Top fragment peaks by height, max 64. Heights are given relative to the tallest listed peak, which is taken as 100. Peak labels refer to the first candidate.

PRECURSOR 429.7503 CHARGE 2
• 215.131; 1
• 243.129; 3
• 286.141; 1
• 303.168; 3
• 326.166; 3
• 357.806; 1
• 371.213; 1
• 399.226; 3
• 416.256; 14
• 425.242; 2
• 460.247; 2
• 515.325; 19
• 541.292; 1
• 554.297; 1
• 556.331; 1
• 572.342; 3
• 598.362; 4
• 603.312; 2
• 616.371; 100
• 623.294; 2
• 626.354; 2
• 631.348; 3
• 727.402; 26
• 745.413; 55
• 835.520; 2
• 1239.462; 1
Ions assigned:
m/z 416.256: y3
m/z 515.325: y4
m/z 616.371: y5
m/z 745.413: y6
m/z 243.129: b2
m/z 556.331: b5
m/z 598.362: y5-H2O
m/z 727.402: y6-H2O
m/z 326.166: b3-H2O
Peptide: LETVLQR
Estimated confidence: very high, 99%
PTMs: none
Elemental formula: C37H67N11O12
Precursor mass error: -12.8 ppm
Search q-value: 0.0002
Protein's organism: Periconia digitata
Residues the ladder does not order: Q6-R7

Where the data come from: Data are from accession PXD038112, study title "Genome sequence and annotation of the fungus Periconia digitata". Source organism: Periconia digitata. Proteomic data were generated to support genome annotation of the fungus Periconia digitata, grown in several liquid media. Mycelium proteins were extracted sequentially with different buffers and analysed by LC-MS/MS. Digestion was done with trypsin. Acquired on timsTOF Pro.